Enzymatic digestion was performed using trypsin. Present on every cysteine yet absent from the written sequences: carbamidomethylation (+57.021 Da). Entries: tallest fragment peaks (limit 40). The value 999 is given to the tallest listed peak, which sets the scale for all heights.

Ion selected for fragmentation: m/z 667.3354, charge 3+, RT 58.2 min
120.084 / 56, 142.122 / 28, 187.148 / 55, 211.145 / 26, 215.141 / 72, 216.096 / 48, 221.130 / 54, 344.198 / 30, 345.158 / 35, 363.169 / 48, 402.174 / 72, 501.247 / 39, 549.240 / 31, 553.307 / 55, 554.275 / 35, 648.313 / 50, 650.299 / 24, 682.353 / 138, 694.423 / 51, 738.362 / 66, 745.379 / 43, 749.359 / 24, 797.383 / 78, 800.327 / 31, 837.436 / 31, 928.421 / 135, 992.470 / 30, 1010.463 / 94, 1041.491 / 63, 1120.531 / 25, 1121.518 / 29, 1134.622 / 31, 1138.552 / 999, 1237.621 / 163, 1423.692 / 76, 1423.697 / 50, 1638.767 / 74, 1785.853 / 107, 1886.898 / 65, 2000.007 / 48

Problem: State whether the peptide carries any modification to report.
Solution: None to report.

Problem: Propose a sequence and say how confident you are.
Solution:
#1 ITFSQWVPLMDESYRK | 99%

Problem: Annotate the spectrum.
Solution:
ion	m/z
int. PL	211.15
b(2)	215.14
int. SQ	216.10
b(3)-H2O	344.20
int. SQW	402.17
int. SQWV	501.25
int. FSQW	549.24
y(4)	553.31
y(5)	682.35
b(6)-H2O	745.38
y(6)	797.38
y(7)	928.42
y(8)	1041.49
y(9)-H2O	1120.53
y(9)-NH3	1121.52
y(9)	1138.55
y(10)	1237.62
y(11)	1423.70
y(13)	1638.77
y(14)	1785.85
y(15)	1886.90

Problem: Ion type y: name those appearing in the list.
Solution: y4, y5, y6, y7, y8, y9, y10, y11, y13, y14 and y15.

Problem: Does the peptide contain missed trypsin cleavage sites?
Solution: 1, namely after R15.

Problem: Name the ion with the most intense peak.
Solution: You are looking at y(9) at m/z 1138.552, which corresponds to the last 9 residues (PLMDESYRK), charge 1+.

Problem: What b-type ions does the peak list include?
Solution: b2.